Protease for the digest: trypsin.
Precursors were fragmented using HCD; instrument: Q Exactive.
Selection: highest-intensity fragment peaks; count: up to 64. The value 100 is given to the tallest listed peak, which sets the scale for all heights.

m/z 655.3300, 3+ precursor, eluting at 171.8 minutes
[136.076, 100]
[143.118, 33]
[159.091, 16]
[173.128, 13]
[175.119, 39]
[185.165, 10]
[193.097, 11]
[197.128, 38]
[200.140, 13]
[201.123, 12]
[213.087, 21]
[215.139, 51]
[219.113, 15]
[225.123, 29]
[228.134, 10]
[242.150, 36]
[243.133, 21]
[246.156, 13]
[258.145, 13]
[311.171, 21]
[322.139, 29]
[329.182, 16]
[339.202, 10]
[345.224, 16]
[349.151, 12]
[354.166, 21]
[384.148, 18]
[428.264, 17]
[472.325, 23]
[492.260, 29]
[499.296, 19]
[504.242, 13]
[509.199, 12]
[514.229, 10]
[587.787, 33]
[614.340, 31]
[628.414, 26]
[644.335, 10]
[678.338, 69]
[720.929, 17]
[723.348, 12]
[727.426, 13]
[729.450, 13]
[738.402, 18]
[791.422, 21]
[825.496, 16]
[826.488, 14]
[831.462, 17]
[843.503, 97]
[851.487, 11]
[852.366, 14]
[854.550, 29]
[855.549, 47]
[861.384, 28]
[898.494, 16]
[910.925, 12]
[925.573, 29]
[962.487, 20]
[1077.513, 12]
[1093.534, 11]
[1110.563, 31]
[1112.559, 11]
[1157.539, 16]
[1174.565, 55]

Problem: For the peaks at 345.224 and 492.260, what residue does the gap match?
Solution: Peak-to-peak difference 147.036; matches methionine (M) with oxidation, residue mass 147.035.

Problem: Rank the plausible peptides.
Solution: LQSIGYQPDGNLWM(+15.99)VAR
Reliability: secure, 99%

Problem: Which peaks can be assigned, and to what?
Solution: 136.076 Y immonium, 159.091 W immonium, 175.119 y1, 225.123 b2-NH3, 242.150 b2, 246.156 y2, 258.145 int SIG, 311.171 b3-H2O, 329.182 b3, 345.224 y3, 349.151 int GYQ, 384.148 int PDGN, 428.264 y4-CH4SO, 492.260 y4, 587.787 y10++, 614.340 y5-CH4SO, 644.335 b6-H2O, 678.338 y5, 727.426 y6-CH4SO, 791.422 y6, 898.494 y8-CH4SO, 962.487 y8, 1077.513 y9, 1110.563 y10-CH4SO, 1157.539 y10-NH3, 1174.565 y10

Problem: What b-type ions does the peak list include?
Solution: b2 and b3.

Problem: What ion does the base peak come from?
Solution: m/z 136.076 is identified as Y immonium, representing the immonium ion of tyrosine.